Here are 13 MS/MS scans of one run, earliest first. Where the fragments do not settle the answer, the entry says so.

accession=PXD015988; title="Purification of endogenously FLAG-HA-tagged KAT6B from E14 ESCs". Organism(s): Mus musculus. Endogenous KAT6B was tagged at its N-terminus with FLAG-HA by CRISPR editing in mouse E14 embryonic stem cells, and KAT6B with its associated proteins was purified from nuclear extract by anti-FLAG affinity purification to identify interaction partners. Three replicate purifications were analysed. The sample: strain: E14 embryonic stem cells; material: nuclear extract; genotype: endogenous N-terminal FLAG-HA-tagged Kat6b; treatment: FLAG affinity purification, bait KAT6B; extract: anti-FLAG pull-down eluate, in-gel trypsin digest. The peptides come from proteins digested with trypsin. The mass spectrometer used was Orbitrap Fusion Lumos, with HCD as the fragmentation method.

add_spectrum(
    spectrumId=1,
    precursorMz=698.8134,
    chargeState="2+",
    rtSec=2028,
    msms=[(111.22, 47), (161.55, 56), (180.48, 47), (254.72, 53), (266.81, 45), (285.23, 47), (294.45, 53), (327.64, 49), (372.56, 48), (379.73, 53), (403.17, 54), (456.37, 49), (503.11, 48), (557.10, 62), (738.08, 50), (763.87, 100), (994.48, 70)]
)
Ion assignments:
y8 994.48
b4 403.17
First choice: MEAAHFFEGTEK (60%)

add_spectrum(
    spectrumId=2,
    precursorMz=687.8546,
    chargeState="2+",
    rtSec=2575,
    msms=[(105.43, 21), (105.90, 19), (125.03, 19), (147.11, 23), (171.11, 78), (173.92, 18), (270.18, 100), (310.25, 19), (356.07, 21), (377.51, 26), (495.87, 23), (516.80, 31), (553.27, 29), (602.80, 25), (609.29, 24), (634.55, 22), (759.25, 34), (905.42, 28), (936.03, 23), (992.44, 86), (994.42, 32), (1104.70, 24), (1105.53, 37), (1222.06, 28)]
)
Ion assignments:
y7 905.42
y8 +S 992.44
y9 +L 1105.53
y9^2 553.27
y10^2 +V 602.80
b2 +VA 171.11
b3 +V 270.18
First choice: VAVLSC[+57.0215]EPSKER (90%)
Modifications: carbamidomethylation on C6
Monoisotopic mass: 1373.6973 Da
From protein: Protein RRP5 homolog (Pdcd11, Q6NS46)
Position in protein: 594-605
Residues whose order the peaks leave open: V1-A2, C6-R12

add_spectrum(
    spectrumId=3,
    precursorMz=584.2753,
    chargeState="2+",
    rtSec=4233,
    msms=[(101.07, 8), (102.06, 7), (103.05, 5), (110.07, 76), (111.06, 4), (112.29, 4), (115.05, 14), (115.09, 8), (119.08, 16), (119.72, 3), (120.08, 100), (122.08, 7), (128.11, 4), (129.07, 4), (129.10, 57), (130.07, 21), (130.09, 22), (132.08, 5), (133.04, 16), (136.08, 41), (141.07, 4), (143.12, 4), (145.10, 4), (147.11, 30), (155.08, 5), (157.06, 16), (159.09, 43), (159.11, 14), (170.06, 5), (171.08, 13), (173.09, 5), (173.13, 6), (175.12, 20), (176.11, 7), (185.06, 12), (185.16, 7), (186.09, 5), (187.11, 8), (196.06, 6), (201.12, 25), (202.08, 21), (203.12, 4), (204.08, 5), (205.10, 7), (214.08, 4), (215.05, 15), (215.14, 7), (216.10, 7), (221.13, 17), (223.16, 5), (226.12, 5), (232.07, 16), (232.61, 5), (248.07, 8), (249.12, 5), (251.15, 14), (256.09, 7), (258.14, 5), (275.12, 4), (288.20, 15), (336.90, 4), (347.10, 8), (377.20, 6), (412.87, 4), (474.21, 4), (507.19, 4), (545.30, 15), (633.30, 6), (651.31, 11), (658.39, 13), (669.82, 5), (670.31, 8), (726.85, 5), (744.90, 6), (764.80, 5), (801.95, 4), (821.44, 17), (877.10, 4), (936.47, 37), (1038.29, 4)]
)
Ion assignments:
y1 +R 175.12
y2 +L 288.20
y4 +QE 545.30
y5 +I 658.39
y6 +Y 821.44
y7 +D 936.47
b2 +AC[+57.0215] 232.07
b3 +D 347.10
a2 204.08
immonium Q 101.07
immonium E 102.06
immonium C(cam) 133.04
immonium Y 136.08
First choice: AC[+57.0215]DYIQELR (99%)
Modifications: carbamidomethylation on C2
Monoisotopic mass: 1166.5390 Da
From protein: Upstream stimulatory factor 1 (Usf1, Q61069)
Position in protein: 247-255
Residues whose order the peaks leave open: A1-C2, Q6-E7

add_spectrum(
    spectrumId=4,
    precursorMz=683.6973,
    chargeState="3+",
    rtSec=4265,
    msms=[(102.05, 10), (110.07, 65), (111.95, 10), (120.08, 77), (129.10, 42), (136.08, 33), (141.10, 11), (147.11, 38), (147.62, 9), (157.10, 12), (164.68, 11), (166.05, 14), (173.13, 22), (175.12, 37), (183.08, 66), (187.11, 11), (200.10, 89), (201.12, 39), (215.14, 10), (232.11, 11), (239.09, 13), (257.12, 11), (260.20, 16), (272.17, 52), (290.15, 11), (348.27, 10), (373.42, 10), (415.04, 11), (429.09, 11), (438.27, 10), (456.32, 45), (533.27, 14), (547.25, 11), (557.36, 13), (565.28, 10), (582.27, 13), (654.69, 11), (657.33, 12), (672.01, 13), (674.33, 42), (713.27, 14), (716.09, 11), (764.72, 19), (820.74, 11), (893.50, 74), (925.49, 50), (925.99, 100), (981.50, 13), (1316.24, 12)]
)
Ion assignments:
y1 +K 147.11
y2 +L 260.20
y4 +PV 456.32
y5 +T 557.36
y18^2 925.49
b2 +AQ 200.10
b3 +G 257.12
y1-H2O 129.10
b2-NH3 183.08
immonium F 120.08
y18^2 iso1 925.99
First choice: AQGSFM[+15.9949]RPTGVSSAVTPVLK (90%)
Modifications: oxidation on M6
Monoisotopic mass: 2048.0725 Da
From protein: Nucleolar pre-ribosomal-associated protein 1 (Urb1, Q571H0)
Position in protein: 1278-1297
Residues whose order the peaks leave open: A1-Q2, S4-V15, P17-V18

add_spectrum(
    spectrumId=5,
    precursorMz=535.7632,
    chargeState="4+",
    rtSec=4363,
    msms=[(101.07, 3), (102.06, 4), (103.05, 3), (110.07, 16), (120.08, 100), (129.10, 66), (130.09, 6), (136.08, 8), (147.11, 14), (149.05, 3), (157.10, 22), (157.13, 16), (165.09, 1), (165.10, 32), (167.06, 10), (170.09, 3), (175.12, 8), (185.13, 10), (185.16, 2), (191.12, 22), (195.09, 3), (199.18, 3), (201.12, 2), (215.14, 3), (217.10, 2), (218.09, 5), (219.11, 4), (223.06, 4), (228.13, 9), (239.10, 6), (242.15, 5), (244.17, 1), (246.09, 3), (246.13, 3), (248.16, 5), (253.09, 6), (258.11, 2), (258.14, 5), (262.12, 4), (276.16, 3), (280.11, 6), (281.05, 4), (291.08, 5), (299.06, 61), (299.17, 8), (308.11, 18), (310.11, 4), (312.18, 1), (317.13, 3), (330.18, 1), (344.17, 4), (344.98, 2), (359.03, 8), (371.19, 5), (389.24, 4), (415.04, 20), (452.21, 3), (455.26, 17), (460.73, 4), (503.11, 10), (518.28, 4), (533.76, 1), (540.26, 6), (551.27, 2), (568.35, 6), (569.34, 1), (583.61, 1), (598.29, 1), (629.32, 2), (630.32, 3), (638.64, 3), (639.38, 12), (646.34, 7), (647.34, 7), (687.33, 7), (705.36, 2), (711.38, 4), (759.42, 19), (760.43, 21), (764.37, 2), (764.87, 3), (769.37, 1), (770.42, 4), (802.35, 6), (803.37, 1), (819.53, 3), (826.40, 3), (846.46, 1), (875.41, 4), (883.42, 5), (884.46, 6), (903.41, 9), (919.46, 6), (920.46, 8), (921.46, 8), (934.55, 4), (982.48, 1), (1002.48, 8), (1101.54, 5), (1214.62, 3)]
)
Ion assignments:
y1 +R 175.12
y2 +H 312.18
y4 +NN 540.26
y5 +F 687.33
y5^2 344.17
y6 +D 802.35
y7 +T 903.41
y7^2 452.21
y8 +V 1002.48
y9 +V 1101.54
y9^2 551.27
y10 +L 1214.62
y13^2 +EGH 769.37
y14^2 +N 826.40
y15^2 +N 883.42
b2 +GV 157.10
b3 +A 228.13
y4-NH3^2 262.12
a2 129.10
immonium E 102.06
immonium H 110.07
immonium F 120.08
First choice: GVAFNNEGHLVVTDFNNHR (99%)
Modifications: none
Monoisotopic mass: 2139.0246 Da
From protein: E3 ubiquitin-protein ligase TRIM71 (Trim71, Q1PSW8)
Position in protein: 739-757
Residues whose order the peaks leave open: G1-V2, E7-H9
Probable co-eluting peptide: HDVVFLITK [z=2] - y1 147.11, y2 248.16, b2 253.09, b5 598.29, b6 711.38, y7 819.53, y8 934.55

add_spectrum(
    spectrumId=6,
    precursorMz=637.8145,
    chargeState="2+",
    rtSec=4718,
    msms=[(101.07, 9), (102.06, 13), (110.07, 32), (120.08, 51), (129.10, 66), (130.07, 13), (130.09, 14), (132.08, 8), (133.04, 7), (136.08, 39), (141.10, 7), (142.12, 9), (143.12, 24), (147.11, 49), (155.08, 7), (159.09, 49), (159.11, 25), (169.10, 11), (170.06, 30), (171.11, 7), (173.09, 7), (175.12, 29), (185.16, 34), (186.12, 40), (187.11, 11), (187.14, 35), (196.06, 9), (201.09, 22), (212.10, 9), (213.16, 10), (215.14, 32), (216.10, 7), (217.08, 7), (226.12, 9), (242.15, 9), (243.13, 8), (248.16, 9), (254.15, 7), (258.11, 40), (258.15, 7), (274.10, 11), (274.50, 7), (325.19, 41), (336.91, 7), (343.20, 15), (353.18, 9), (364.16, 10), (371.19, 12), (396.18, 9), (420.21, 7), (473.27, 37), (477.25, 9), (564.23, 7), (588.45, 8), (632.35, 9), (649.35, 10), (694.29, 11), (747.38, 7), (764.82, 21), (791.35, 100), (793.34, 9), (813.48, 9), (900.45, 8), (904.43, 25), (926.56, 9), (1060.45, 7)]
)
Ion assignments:
y1 +K 147.11
y3 +C[+57.0215]G 364.16
y4 +L 477.25
y6 +C[+57.0215]G 694.29
y7 +P 791.35
y7^2 396.18
y8 +L 904.43
b2 +EA 201.09
b3 +G 258.11
b4 +I 371.19
y1-H2O 129.10
y1-NH3 130.09
y2-H2O 186.12
y2-NH3 187.11
b4-H2O 353.18
a1 102.06
a2 173.09
a4 343.20
internal-AGI 242.15
immonium C(cam) 133.04
First choice: EAGILPC[+57.0215]GLC[+57.0215]GK (99%)
Modifications: carbamidomethylation on C7 and carbamidomethylation on C10
Monoisotopic mass: 1273.6159 Da
From protein: POZ (BTB) and AT hook-containing zinc finger 1 (Patz1, Q5NBY9)
Position in protein: 288-299
Residues whose order the peaks leave open: E1-A2, C7-G8, C10-G11

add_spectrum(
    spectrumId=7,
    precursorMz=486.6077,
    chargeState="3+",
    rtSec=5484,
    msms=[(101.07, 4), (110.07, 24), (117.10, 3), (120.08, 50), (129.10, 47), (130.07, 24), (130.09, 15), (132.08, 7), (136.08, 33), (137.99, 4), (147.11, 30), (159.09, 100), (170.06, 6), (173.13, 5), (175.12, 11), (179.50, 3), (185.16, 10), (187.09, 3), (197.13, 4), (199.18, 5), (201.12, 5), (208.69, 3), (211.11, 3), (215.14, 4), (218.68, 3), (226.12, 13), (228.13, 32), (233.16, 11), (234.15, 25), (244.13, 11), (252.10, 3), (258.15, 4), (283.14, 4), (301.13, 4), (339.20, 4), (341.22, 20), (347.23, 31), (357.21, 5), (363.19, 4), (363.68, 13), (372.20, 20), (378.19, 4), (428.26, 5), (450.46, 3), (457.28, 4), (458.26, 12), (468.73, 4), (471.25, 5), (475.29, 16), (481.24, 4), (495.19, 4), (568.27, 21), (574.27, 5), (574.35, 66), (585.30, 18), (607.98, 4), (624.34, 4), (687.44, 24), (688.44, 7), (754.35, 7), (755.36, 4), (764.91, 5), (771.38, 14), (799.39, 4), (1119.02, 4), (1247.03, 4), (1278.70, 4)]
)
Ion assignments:
y1 +K 147.11
y2 +S 234.15
y3 +L 347.23
y4 +Q 475.29
y5 +V 574.35
y6 +I 687.44
b2 +DK 244.13
b3 +I 357.21
b4 +N 471.25
b5 +N 585.30
b6 +W 771.38
y1-H2O 129.10
y1-NH3 130.09
y4-H2O 457.28
y4-NH3 458.26
y7-H2O^2 428.26
b2-H2O 226.12
b3-H2O 339.20
b5-NH3 568.27
b6-NH3 754.35
internal-LS-CO 173.13
internal-LS 201.12
internal-IN 228.13
internal-NW 301.13
internal-IVQ 341.22
immonium Q 101.07
immonium W 159.09
First choice: DKINNWIVQLSK (99%)
Modifications: none
Monoisotopic mass: 1456.8038 Da
Residues whose order the peaks leave open: D1-K2

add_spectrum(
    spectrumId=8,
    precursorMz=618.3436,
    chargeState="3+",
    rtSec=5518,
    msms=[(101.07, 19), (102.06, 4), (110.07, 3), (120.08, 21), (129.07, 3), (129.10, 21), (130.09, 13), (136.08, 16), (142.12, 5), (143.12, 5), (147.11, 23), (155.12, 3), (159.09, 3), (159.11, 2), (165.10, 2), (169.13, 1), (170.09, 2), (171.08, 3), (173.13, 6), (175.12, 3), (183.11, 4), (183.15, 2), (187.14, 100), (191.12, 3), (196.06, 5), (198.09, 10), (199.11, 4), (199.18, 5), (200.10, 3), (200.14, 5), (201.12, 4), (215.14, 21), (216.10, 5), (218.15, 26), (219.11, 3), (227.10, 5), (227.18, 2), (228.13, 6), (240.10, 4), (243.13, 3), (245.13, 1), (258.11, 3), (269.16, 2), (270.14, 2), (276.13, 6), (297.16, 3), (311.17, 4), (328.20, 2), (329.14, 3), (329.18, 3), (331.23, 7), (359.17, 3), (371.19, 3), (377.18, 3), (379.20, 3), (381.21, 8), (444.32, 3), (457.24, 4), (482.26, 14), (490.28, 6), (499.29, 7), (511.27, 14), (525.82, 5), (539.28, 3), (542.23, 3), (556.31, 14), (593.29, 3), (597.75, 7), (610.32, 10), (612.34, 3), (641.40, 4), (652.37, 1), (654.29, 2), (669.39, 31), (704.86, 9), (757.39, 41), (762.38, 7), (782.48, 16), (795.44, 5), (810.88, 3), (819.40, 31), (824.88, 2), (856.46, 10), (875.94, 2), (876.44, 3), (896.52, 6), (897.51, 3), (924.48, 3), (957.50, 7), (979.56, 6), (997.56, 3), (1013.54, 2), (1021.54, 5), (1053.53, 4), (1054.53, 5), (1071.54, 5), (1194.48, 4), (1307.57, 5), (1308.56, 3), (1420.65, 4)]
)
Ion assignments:
y1 +K 147.11
y2 +A 218.15
y3 +Y 381.21
y4 +T 482.26
y5 +Q 610.32
y6 +F 757.39
y6^2 379.20
y7 +V 856.46
y8 +T 957.50
y9 +N 1071.54
b2 +KA 200.14
b3 +Q 328.20
b4 +E 457.24
b5 +V 556.31
b6 +L 669.39
b7 +I 782.48
b8 +N 896.52
b9 +T 997.56
b9^2 499.29
y1-H2O 129.10
y1-NH3 130.09
y2-NH3 201.12
y5-NH3 593.29
y9-H2O 1053.53
y9-NH3 1054.53
b2-NH3 183.11
b3-NH3 311.17
b5-NH3 539.28
b5-NH3^2 270.14
b6-NH3 652.37
b9-H2O 979.56
b9-H2O^2 490.28
a6 641.40
precursor-H2O^3 612.34
internal-NT-H2O 198.09
internal-LI-CO 199.18
internal-AQ 200.10
internal-NT 216.10
internal-LI 227.18
internal-IN 228.13
internal-QE-H2O 240.10
internal-QE 258.11
internal-FQ 276.13
internal-AQE 329.14
internal-INT 329.18
internal-FQT-H2O 359.17
internal-FQT 377.18
immonium Q 101.07
immonium E 102.06
immonium F 120.08
immonium Y 136.08
First choice: KAQEVLINTVFQTYAK (99%)
Modifications: none
Monoisotopic mass: 1852.0094 Da
From protein: URB2 ribosome biogenesis 2 homolog (S. cerevisiae) (Urb2, E9Q7L1)
Position in protein: 447-462
Residues whose order the peaks leave open: K1-A2

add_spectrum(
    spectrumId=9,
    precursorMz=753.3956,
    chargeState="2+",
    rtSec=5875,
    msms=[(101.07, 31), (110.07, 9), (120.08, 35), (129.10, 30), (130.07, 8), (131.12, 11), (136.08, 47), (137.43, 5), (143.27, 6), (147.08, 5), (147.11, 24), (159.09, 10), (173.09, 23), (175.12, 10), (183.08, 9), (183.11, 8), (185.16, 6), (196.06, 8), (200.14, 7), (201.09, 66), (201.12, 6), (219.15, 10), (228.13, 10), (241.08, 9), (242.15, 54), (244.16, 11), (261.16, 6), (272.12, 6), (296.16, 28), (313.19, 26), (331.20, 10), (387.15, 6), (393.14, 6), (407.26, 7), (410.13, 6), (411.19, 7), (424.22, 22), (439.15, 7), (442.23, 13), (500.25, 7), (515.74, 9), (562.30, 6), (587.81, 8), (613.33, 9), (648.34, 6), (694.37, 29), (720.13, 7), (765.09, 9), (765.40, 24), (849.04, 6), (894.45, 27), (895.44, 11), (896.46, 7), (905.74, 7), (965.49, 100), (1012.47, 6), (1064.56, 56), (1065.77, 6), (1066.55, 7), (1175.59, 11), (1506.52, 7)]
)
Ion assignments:
y1 +K 147.11
y3 +LF 407.26
y6 +GTE 694.37
y7 +A 765.40
y8 +E 894.45
y9 +A 965.49
y10 +V 1064.56
b2 +EA 201.09
b4 +LQ 442.23
y1-H2O 129.10
y11-NH3 1175.59
y11-H2O^2 587.81
b2-H2O 183.08
b3-H2O 296.16
b4-H2O 424.22
a2 173.09
internal-QV-CO 200.14
internal-QV 228.13
internal-LQ 242.15
internal-LF 261.16
internal-AEA 272.12
internal-ALQ 313.19
immonium Q 101.07
immonium F 120.08
First choice: EALQVAEAGTELFK (99%)
Modifications: none
Monoisotopic mass: 1504.7773 Da
From protein: U3 small nucleolar RNA-associated protein 6 homolog (Utp6, Q8VCY6)
Position in protein: 388-401
Residues whose order the peaks leave open: E1-A2, L3-Q4, G9-E11, L12-F13

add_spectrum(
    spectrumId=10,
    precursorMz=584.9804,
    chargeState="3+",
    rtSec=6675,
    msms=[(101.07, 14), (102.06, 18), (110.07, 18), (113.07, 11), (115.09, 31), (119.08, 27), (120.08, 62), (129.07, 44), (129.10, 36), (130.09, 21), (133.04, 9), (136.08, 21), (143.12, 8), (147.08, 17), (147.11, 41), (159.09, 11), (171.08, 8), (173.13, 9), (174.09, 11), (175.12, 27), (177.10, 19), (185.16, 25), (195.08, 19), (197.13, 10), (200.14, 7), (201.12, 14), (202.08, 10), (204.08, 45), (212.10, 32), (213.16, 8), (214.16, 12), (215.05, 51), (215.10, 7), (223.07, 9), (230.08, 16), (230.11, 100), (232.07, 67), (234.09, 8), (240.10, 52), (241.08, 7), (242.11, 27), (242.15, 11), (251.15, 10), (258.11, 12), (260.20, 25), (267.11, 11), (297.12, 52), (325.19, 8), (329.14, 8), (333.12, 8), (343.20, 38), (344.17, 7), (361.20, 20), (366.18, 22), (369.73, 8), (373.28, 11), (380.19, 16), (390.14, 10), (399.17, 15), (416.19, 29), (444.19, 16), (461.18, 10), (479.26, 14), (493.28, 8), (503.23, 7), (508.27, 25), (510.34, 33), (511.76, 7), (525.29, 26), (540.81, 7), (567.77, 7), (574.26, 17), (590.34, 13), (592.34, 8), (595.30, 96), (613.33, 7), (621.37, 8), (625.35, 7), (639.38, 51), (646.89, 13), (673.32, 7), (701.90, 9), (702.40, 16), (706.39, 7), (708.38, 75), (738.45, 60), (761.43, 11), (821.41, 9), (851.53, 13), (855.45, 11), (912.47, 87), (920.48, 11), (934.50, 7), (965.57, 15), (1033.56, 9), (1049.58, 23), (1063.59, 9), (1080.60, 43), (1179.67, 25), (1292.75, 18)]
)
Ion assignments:
y1 +K 147.11
y2 +L 260.20
y3 +I 373.28
y4 +H 510.34
y5 +E 639.38
y6 +V 738.45
y6^2 369.73
y7 +L 851.53
y8 +N 965.57
y9 +D 1080.60
y9^2 540.81
y10 +V 1179.67
y10^2 590.34
y11 +L 1292.75
y11^2 646.89
y13^2 +TQ 761.43
b2 +AC[+57.0215] 232.07
b3 +T 333.12
b4 +Q 461.18
b5 +L 574.26
y1-H2O 129.10
y1-NH3 130.09
y5-H2O 621.37
y12-H2O^2 701.90
y12-NH3^2 702.40
a2 204.08
internal-TQL-H2O 325.19
internal-TQL 343.20
internal-VEH 366.18
internal-EHI 380.19
internal-C[+57.0215]TQ 390.14
internal-LVEH 479.26
internal-EHIL 493.28
internal-C[+57.0215]TQL 503.23
immonium Q 101.07
immonium E 102.06
immonium H 110.07
immonium C(cam) 133.04
First choice: AC[+57.0215]TQLVDNLVEHILK (99%)
Modifications: carbamidomethylation on C2
Monoisotopic mass: 1751.9240 Da
From protein: Nipped-B-like protein (Nipbl, Q6KCD5)
Position in protein: 1964-1978
Residues whose order the peaks leave open: A1-C2
Probable co-eluting peptide: EQGFLSFWR [z=2] - y1 175.12, b2 258.11, y2 361.20, y3 508.27, y4 595.30, y5 708.38, y6 855.45, y7 912.47

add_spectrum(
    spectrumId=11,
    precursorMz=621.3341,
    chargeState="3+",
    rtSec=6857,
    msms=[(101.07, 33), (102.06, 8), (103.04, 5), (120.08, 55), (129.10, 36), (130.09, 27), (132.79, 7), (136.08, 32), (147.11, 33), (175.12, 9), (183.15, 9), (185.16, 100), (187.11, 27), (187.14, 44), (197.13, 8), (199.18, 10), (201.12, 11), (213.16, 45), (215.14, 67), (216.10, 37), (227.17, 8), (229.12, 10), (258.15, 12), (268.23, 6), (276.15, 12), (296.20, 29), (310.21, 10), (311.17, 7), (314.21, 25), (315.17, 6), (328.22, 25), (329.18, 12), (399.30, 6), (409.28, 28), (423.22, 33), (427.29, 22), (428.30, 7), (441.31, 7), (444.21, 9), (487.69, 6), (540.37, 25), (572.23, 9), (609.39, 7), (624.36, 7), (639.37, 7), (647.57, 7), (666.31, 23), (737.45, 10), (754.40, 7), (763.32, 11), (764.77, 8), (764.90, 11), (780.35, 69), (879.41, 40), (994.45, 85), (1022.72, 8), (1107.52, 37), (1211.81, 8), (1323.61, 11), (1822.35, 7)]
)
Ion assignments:
y1 +K 147.11
y2 +E 276.15
y3 +F 423.22
y5 +NE 666.31
y6 +N 780.35
y7 +V 879.41
y8 +D 994.45
y9 +I 1107.52
b2 +VL 213.16
b3 +T 314.21
b4 +L 427.29
b5 +L 540.37
y1-H2O 129.10
y1-NH3 130.09
y2-H2O 258.15
y6-NH3 763.32
b3-H2O 296.20
b4-H2O 409.28
b6-H2O 609.39
b7-H2O 737.45
a2 185.16
a4 399.30
internal-LT-CO 187.14
internal-LT-H2O 197.13
internal-LL-CO 199.18
internal-LS 201.12
internal-LT 215.14
internal-SQ 216.10
internal-LL 227.17
internal-ID 229.12
internal-LTL-H2O 310.21
internal-LSQ-H2O 311.17
internal-LTL 328.22
internal-LSQ 329.18
internal-LTLL 441.31
internal-SQID 444.21
immonium Q 101.07
immonium E 102.06
immonium F 120.08
First choice: VLTLLSQIDVNNEFEK (99%)
Modifications: none
Monoisotopic mass: 1860.9833 Da
From protein: MKIAA0225 protein (Nup205, Q6ZQG1)
Position in protein: 245-260
Residues whose order the peaks leave open: V1-L2, S6-Q7, N12-E13

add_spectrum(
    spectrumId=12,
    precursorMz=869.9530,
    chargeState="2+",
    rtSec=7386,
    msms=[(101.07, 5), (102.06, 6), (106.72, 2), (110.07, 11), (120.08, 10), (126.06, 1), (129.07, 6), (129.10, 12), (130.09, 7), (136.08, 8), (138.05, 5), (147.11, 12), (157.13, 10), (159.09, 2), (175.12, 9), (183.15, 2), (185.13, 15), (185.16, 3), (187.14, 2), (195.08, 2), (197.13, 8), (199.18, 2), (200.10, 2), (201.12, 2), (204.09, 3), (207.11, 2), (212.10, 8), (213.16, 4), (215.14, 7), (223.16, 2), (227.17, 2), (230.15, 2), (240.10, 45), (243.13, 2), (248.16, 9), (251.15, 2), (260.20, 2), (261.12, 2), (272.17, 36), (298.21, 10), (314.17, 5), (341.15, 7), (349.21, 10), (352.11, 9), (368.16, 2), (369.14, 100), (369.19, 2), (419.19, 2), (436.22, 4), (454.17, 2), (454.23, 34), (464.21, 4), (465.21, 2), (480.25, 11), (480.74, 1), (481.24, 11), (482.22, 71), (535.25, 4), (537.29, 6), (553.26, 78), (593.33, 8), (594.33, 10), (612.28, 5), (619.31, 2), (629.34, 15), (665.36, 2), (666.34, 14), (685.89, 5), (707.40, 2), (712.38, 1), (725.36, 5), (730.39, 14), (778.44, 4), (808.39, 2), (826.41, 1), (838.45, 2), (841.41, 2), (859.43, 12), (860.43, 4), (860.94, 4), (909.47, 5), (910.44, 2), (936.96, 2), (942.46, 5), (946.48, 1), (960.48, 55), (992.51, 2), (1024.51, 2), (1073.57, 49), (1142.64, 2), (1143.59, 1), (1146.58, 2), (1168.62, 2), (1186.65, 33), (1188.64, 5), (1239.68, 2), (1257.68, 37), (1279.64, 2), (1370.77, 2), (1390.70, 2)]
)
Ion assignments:
y1 +K 147.11
y2 +T 248.16
y3 +T 349.21
y4 +M 480.25
y5 +L 593.33
y6 +H 730.39
y7 +E 859.43
y8 +T 960.48
y8^2 480.74
y9 +I 1073.57
y9^2 537.29
y10 +L 1186.65
y11 +A 1257.68
y11^2 629.34
y12 +I 1370.77
y12^2 685.89
b2 +[-17.0265]-QQ 240.10
b3 +E 369.14
b4 +I 482.22
b5 +A 553.26
b6 +L 666.34
b10 1146.58
b12 +LM 1390.70
y1-H2O 129.10
y1-NH3 130.09
y2-H2O 230.15
y6-H2O 712.38
y8-H2O 942.46
y11-H2O 1239.68
b3-NH3 352.11
b4-H2O 464.21
b5-H2O 535.25
a2 212.10
a3 341.15
a4 454.23
precursor-H2O^2 860.94
internal-IA-CO 157.13
internal-IA 185.13
internal-IT-CO 187.14
internal-IT-H2O 197.13
internal-LI-CO 199.18
internal-IT 215.14
internal-HL-CO 223.16
internal-LI 227.17
internal-EI 243.13
internal-HL 251.15
internal-IAL 298.21
internal-EIA 314.17
internal-TEH 368.16
immonium Q 101.07
immonium E 102.06
immonium H 110.07
First choice: [-17.0265]-QQEIALITEHLMTTK (99%)
Modifications: cyclisation to pyroglutamate on the N-terminus
Monoisotopic mass: 1737.8971 Da
From protein: Telomere-associated protein RIF1 (Rif1, Q6PR54)
Position in protein: 218-232
Residues whose order the peaks leave open: Q1-Q2

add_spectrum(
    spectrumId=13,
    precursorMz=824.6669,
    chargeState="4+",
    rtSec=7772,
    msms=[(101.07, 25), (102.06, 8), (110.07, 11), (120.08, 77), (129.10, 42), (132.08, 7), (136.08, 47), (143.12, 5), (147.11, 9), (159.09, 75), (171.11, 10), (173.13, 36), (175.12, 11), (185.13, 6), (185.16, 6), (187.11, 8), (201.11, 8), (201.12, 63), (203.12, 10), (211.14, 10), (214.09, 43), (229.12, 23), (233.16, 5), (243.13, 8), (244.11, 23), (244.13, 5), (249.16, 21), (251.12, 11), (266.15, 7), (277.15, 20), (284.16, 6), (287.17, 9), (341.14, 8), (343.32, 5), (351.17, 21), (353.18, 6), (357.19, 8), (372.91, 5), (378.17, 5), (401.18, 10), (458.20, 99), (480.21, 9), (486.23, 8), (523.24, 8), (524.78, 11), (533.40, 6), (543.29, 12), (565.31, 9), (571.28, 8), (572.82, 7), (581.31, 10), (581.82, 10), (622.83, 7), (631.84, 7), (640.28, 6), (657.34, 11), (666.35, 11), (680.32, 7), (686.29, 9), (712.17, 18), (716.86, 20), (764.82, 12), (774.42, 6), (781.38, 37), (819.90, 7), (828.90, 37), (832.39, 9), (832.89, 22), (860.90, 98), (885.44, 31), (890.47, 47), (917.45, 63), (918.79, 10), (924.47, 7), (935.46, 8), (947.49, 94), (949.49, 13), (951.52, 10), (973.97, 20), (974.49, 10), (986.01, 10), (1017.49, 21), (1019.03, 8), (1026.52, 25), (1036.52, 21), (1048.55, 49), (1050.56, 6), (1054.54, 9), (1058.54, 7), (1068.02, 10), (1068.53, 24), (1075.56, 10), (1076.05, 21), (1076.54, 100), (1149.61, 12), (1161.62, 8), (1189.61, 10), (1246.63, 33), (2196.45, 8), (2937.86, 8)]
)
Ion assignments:
y1 +K 147.11
y3 +GM[+15.9949] 351.17
y4 +E 480.21
y14^2 832.39
y15^2 +G 860.90
y16^2 +L 917.45
y17^2 +L 973.97
y18^2 +S 1017.49
y19^2 +T 1068.02
b2 +DI 229.12
b7 781.38
b9 +PG 935.46
b10 +L 1048.55
b10^2 524.78
b11 +L 1161.62
b11^2 581.31
b12^2 +T 631.84
y1-H2O 129.10
y3-CH4SO 287.17
y15-CH4SO^2 828.90
y16-CH4SO^2 885.44
b12-H2O^2 622.83
b13-H2O^2 666.35
a2 201.12
immonium Q 101.07
immonium E 102.06
immonium H 110.07
y19^2 iso1 1068.53
First choice: DISTNHLPGLLTSLLGLRPEC[+57.0215]EQSALEGM[+15.9949]K (90%)
Modifications: carbamidomethylation on C21 and oxidation on M29
Monoisotopic mass: 3294.6588 Da
From protein: Proline-, glutamic acid- and leucine-rich protein 1 (Pelp1, Q9DBD5)
Position in protein: 171-200
Residues whose order the peaks leave open: D1-I2, S3-L7, P8-G9, L17-L26, G28-M29